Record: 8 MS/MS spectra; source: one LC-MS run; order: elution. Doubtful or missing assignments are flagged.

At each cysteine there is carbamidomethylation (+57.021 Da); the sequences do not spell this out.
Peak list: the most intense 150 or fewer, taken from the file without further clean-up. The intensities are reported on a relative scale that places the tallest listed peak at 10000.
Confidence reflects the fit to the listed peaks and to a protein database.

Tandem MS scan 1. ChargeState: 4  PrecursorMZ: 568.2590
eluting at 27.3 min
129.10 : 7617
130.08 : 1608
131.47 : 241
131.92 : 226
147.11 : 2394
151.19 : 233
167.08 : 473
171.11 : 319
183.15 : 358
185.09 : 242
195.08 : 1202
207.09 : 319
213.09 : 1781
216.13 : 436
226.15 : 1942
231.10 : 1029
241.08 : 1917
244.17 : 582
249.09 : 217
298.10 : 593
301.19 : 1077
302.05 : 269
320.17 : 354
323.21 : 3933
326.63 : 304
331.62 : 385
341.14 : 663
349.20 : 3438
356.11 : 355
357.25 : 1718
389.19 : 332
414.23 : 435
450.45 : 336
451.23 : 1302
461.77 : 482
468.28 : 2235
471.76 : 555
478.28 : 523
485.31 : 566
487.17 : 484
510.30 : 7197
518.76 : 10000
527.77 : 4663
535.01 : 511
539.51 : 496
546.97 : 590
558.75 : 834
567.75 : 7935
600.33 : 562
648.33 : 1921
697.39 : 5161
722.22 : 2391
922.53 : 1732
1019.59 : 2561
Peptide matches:
  EEDCHS[+79.9663]PTSKPPKPDQPLK	70%
  EEDCHSPTS[+79.9663]KPPKPDQPLK	15%
  EEDCHSPT[+79.9663]SKPPKPDQPLK	5%
From protein: Eukaryotic translation initiation factor 4B (EIF4B, P23588); Neutral mass: 2269.007 Da
Identified fragments (best match): 147.11: y1 | 357.25: y3 | 485.31: y4 | 600.33: y5 | 697.39: y6 | 349.20: y6++ | 922.53: y8 | 461.77: y8++ | 1019.59: y9 | 510.30: y9++ | 478.28: y13+++ | 129.10: y1-H2O | 130.08: y1-NH3 | 468.28: y4-NH3 | 241.08: b2-H2O | 356.11: b3-H2O | 231.10: a2 | 213.09: int(PD) | 216.13: int(SK) | 226.15: int(KP) | 298.10: int(CH) | 323.21: int(KPP) | 341.14: int(PDQ) | 414.23: int(PTSK)

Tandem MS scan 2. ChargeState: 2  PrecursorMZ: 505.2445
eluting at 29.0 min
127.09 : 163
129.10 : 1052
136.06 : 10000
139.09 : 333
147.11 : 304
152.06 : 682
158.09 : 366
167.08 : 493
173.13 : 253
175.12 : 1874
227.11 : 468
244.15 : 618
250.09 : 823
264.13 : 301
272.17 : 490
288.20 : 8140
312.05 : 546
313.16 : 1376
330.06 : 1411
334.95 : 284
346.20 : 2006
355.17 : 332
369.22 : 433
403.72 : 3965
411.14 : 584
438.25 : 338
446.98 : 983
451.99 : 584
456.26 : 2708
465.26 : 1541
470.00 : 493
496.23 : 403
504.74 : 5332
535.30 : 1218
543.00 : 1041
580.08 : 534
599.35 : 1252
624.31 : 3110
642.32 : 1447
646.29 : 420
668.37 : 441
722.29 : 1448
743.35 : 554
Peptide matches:
  SRS[+79.9663]PVDLR	95%
Modified residues: phosphorylation on S3; From protein: Serine/threonine-protein kinase PRP4 homolog (PRP4K, Q13523); Neutral mass: 1008.474 Da
Identified fragments: 175.12: y1 | 288.20: y2 | 599.35: y5 | 411.14: b3 | 722.29: b6 | 158.09: y1-NH3 | 668.37: y6-H3PO4 | 227.11: b2-NH3 | 313.16: b3-H3PO4 | 624.31: b6-H3PO4 | 456.26: prec-H3PO4++ | 496.23: prec-H2O++

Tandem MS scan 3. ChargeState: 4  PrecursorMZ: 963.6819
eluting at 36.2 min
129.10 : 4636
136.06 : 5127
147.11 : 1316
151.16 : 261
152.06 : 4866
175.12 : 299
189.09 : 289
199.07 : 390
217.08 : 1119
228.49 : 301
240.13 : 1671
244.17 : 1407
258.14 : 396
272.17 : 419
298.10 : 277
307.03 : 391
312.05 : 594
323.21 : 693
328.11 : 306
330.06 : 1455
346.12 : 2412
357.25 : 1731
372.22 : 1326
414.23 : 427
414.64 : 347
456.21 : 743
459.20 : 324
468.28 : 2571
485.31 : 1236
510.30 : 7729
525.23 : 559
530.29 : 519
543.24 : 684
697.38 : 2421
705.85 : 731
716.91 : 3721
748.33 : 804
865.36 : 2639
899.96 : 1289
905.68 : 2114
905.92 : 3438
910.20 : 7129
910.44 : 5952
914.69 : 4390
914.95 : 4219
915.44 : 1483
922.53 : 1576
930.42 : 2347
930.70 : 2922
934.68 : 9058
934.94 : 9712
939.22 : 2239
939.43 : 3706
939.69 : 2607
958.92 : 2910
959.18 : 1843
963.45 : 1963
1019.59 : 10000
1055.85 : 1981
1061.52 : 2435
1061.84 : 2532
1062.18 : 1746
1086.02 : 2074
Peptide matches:
  ESEKS[+79.9663]LENETLNKEEDCHS[+79.9663]PTSKPPKPDQPLK	50%
  ESEKSLENET[+79.9663]LNKEEDCHS[+79.9663]PTSKPPKPDQPLK	30%
Neutral mass: 3850.698 Da
Identified fragments (best match): 147.11: y1 | 357.25: y3 | 485.31: y4 | 697.38: y6 | 922.53: y8 | 1019.59: y9 | 510.30: y9++ | 716.91: y13++ | 217.08: b2 | 346.12: b3 | 129.10: y1-H2O | 468.28: y4-NH3 | 899.96: y16-H3PO4++ | 199.07: b2-H2O | 328.11: b3-H2O | 456.21: b4-H2O | 543.24: b5-H3PO4 | 189.09: a2 | 959.18: prec-H2O++++ | 323.21: int(KPP) | 414.23: int(PTSK)

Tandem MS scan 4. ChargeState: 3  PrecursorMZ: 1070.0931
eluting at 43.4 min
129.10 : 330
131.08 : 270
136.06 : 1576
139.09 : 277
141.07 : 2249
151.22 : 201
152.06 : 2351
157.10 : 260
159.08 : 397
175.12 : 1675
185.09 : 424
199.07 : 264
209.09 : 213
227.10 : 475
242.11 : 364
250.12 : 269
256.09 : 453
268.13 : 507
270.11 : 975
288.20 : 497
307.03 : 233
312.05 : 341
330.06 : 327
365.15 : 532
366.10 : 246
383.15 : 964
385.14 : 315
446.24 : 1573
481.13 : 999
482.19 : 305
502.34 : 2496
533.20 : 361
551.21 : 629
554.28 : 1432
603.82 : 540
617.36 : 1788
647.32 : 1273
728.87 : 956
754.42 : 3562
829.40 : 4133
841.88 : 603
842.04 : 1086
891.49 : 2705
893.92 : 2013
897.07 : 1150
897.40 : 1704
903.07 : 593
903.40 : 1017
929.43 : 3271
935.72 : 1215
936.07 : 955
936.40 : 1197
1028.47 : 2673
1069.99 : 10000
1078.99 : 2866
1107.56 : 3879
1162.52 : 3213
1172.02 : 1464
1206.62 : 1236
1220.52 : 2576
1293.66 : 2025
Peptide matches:
  GTEPS[+79.9663]TDGETS[+79.9663]EAESNYSVSEHHDTILR	45%
  GT[+79.9663]EPSTDGETS[+79.9663]EAESNYSVSEHHDTILR	35%
  GTEPST[+79.9663]DGETS[+79.9663]EAESNYSVSEHHDTILR	15%
From protein: Deoxynucleotidyltransferase terminal-interacting protein 2 (DNTTIP2, Q5QJE6); Neutral mass: 3207.257 Da
Identified fragments (best match): 175.12: y1 | 288.20: y2 | 502.34: y4 | 617.36: y5 | 754.42: y6 | 891.49: y7 | 446.24: y7++ | 1107.56: y9 | 554.28: y9++ | 1206.62: y10 | 603.82: y10++ | 1293.66: y11 | 647.32: y11++ | 728.87: y12++ | 829.40: y14++ | 893.92: y15++ | 929.43: y16++ | 159.08: b2 | 1028.47: y18-H3PO4++ | 1078.99: y19-H3PO4++ | 1172.02: y21-H3PO4++ | 141.07: b2-H2O | 270.11: b3-H2O | 131.08: a2 | 209.09: int(EP-H2O) | 227.10: int(EP) | 365.15: int(SNY) | 366.10: int(PS[+79.9663]T) | 481.13: int(PS[+79.9663]TD)

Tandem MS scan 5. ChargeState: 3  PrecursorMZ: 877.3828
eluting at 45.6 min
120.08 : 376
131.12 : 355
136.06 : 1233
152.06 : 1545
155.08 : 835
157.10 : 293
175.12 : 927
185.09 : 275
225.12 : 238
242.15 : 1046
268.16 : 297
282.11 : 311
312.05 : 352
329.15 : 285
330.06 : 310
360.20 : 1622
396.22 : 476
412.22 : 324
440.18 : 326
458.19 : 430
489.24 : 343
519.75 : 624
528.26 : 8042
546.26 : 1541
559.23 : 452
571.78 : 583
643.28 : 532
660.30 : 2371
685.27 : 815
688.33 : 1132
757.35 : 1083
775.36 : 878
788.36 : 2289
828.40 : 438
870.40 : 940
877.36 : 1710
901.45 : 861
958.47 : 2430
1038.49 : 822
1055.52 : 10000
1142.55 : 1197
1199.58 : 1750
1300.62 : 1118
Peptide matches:
  LQSTEFSPS[+79.9663]GSETGSPGLQNGEGQR	30%
  LQSTEFSPSGS[+79.9663]ETGSPGLQNGEGQR	25%
  LQSTEFS[+79.9663]PSGSETGSPGLQNGEGQR	20%
  LQS[+79.9663]TEFSPSGSETGSPGLQNGEGQR	10%
From protein: Dematin (DMTN, Q08495); Neutral mass: 2629.127 Da
Identified fragments (best match): 175.12: y1 | 360.20: y3 | 489.24: y4 | 546.26: y5 | 660.30: y6 | 788.36: y7 | 901.45: y8 | 958.47: y9 | 1055.52: y10 | 528.26: y10++ | 1142.55: y11 | 571.78: y11++ | 1199.58: y12 | 1300.62: y13 | 242.15: b2 | 643.28: y6-NH3 | 1038.49: y10-NH3 | 519.75: y10-NH3++ | 870.40: y18-H3PO4++ | 225.12: b2-NH3 | 412.22: b4-H2O | 688.33: b6-H2O | 775.36: b7-H2O | 155.08: int(PG) | 157.10: int(SP-CO) | 185.09: int(SP) | 268.16: int(PGL) | 396.22: int(PGLQ) | 120.08: Imm-F

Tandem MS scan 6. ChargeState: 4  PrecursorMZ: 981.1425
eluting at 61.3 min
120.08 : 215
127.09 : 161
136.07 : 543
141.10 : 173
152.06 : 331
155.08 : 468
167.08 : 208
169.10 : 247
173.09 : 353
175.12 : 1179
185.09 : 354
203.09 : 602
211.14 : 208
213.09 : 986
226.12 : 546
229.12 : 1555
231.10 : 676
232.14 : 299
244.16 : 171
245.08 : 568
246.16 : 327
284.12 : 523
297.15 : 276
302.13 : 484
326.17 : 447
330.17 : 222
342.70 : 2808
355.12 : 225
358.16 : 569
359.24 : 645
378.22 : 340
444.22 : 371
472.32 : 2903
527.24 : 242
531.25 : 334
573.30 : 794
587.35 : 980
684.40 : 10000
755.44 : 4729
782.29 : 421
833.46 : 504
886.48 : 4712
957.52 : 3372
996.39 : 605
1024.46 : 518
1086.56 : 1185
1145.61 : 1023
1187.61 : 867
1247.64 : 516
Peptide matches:
  IDEPST[+79.9663]PYHSMMGDDEDACSDTEATEAMAPDILAR	30%
  IDEPSTPYHSMMGDDEDACS[+79.9663]DTEATEAMAPDILAR	15%
  IDEPSTPYHS[+79.9663]MMGDDEDACSDTEATEAMAPDILAR	15%
  IDEPS[+79.9663]TPYHSMMGDDEDACSDTEATEAMAPDILAR	15%
Neutral mass: 3920.541 Da
Identified fragments (best match): 246.16: y2 | 359.24: y3 | 472.32: y4 | 587.35: y5 | 684.40: y6 | 342.70: y6++ | 755.44: y7 | 378.22: y7++ | 886.48: y8 | 957.52: y9 | 1086.56: y10 | 1187.61: y11 | 229.12: b2 | 358.16: b3 | 330.17: a3 | 141.10: int(AP-CO) | 155.08: int(AT-H2O) | 167.08: int(PS-H2O) | 169.10: int(AP) | 173.09: int(AT) | 185.09: int(PS) | 213.09: int(PD) | 231.10: int(TE) | 245.08: int(DE) | 284.12: int(APD) | 302.13: int(TEA) | 326.17: int(PDI)

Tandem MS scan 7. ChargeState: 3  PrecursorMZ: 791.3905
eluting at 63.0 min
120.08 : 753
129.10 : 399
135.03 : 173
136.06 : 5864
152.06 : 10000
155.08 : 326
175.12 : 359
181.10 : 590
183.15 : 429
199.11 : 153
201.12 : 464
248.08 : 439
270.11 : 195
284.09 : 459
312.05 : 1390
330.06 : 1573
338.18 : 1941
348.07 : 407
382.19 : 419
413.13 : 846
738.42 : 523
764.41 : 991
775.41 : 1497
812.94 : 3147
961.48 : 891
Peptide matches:
  DSGPLPT[+79.9663]PPGVSLLGEPPKDYR	65%
  DS[+79.9663]GPLPTPPGVSLLGEPPKDYR	20%
From protein: Isoform 2 of Ribonucleoprotein PTB-binding 1 (RAVER1, Q8IY67-2); Neutral mass: 2371.150 Da
Identified fragments (best match): 175.12: y1 | 338.18: y2 | 775.41: y6 | 961.48: y8 | 764.41: y14++ | 812.94: y15++

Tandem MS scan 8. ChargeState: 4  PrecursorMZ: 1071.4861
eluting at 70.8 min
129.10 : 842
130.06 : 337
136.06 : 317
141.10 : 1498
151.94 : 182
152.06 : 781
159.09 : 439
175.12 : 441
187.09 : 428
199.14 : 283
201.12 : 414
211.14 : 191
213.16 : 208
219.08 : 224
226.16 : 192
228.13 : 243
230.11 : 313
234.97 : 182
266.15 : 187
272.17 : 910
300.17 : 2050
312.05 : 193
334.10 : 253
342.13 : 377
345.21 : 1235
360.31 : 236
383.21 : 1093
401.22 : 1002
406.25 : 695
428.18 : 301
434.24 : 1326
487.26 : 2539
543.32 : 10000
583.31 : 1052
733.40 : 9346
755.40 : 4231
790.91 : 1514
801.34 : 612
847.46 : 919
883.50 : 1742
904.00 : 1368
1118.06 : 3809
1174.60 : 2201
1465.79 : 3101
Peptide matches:
  LWTLSANDMEDDSMDLIDS[+79.9663]DELLDPEDLKKPDPASLR	85%
Modified residues: phosphorylation on S19; From protein: Anamorsin (CIAPIN1, Q6FI81); Neutral mass: 4281.915 Da
Identified fragments: 175.12: y1 | 543.32: y5 | 755.40: y7 | 883.50: y8 | 1465.79: y13 | 733.40: y13++ | 790.91: y14++ | 847.46: y15++ | 904.00: y16++ | 300.17: b2 | 401.22: b3 | 1118.06: y20-H3PO4++ | 1174.60: y21-H3PO4++ | 383.21: b3-H2O | 272.17: a2 | 201.12: int(LS) | 219.08: int(SM) | 226.16: int(KP) | 334.10: int(DSM) | 342.13: int(DPE) | 583.31: int(PEDLK) | 159.09: Imm-W

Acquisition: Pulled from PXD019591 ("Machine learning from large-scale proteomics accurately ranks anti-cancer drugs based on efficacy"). Material from Homo sapiens was analysed. The sample: material: cancer cell line. enzyme=trypsin. Instrument for these spectra: Q Exactive Plus.